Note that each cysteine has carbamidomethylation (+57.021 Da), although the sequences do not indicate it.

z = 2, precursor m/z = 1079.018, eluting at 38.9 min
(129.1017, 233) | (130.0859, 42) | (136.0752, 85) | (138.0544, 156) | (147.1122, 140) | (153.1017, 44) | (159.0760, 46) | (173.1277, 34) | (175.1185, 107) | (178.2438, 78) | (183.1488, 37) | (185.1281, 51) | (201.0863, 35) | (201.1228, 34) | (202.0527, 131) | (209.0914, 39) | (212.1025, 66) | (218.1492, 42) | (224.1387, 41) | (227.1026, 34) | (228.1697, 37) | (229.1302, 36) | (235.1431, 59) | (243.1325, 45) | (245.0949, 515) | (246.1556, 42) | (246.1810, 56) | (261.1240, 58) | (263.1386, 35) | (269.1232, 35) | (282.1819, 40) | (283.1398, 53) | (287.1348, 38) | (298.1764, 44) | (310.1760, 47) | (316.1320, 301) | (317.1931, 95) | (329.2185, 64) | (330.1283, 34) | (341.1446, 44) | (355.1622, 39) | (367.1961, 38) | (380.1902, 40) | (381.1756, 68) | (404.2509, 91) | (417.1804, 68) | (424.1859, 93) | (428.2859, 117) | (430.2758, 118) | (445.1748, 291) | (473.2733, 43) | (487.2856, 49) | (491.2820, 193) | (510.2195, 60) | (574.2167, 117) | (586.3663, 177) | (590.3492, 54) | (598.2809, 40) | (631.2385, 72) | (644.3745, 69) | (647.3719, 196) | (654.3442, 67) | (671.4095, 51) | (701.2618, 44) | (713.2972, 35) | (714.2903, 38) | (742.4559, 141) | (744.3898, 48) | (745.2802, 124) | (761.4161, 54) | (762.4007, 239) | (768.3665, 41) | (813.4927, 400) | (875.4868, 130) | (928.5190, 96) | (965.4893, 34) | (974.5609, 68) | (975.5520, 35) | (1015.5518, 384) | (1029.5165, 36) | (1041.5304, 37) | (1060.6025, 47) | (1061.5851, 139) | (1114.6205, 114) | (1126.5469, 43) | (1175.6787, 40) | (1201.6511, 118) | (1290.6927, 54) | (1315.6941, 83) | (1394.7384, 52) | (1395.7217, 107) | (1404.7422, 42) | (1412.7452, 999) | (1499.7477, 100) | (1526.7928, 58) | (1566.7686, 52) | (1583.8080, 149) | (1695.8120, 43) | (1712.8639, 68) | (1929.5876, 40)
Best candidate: [+26.0157]-AM[+15.9949]AEEGNPNSVSDAGVGVLAAR, probability 0.90
Calculated mass: 2156.0168 Da
Share of listed intensity explained: 54%
Bonds covered: 18 of 21
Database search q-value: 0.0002
Residues whose order the peaks leave open: A1-M2, G15-V16, G17-V18
Peak labels: 1412.75 = y15, 245.09 = b2, 813.49 = y9, 1015.55 = y11, 316.13 = b3, 445.17 = b4, 586.37 = y6, 1583.81 = y17, 742.46 = y8, 745.28 = b7, 1201.65 = y13, 430.28 = y4, 574.22 = b5, 1114.62 = y12, 175.12 = y1, 1395.72 = y15-NH3, 928.52 = y10, 317.19 = y3, 1315.69 = y14, 631.24 = b6, 381.18 = b4-CH4SO, 417.18 = a4, 1712.86 = y18, 212.10 = internal NP, 510.22 = b5-CH4SO, 1526.79 = y16, 1394.74 = y15-H2O, 185.13 = internal LA, 1695.81 = y18-NH3, 246.16 = y2, 229.13 = y2-NH3, 201.09 = internal AE, 269.12 = internal GNP, 330.13 = internal AEE

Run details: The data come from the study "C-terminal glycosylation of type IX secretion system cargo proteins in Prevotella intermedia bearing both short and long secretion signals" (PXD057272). Sample: Prevotella intermedia ATCC 25611 = DSM 20706. Recorded for this sample: strain: ATCC 25611; medium: brain-heart infusion and tryptic soy broth with hemin, vitamin K and cysteine; time: 24 h growth. Proteins were cut into peptides with trypsin. Instrument used: Orbitrap Fusion Lumos.